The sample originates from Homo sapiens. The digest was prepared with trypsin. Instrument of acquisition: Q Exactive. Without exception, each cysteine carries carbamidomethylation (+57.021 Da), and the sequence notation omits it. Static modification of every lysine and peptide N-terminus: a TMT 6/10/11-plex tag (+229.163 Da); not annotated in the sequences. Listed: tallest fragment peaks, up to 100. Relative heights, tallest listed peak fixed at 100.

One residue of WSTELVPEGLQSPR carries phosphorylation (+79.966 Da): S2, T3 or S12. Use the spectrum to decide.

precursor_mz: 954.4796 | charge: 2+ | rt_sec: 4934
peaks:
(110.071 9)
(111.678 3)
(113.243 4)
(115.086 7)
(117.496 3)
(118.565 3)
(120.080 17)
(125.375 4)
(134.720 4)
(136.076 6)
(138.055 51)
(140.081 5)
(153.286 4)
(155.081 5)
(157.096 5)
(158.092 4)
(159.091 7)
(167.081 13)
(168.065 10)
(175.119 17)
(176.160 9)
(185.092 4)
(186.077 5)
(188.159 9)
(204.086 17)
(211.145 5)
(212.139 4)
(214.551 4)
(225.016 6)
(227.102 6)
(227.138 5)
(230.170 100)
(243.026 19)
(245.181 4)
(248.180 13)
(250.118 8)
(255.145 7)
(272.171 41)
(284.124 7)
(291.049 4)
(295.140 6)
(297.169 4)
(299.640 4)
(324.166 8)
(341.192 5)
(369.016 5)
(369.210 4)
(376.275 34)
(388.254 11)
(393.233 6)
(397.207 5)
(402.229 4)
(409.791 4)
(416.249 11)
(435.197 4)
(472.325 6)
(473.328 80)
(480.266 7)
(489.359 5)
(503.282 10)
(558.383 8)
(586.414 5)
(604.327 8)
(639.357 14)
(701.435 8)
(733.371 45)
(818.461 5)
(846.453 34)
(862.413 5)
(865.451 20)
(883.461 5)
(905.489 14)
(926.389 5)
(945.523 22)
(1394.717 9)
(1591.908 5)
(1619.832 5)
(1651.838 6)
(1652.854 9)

The answer is S12, corresponding to WSTELVPEGLQS[Phospho]PR. ion(s): b4 at 733.371, b5 at 846.453 and b6 at 945.523 | fits: S12 | does not fit: T3. Ion evidence (b4 at 733.371, b5 at 846.453 and b6 at 945.523) fits S12, not S2.

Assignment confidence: high
Ion assignments:
175.119 y1
272.171 y2
416.249 b1
503.282 b2
604.327 b3
733.371 b4
846.453 b5
945.523 b6
158.092 y1-NH3
255.145 y2-NH3
341.192 y3-H3PO4
639.357 y6-H3PO4
865.451 y8-H3PO4
1394.717 y13-H3PO4
388.254 a1
818.461 a5
905.489 prec-H3PO4(2+)
284.124 internal PEG
397.207 internal PEGL
159.091 imm W
230.170 cleaved tag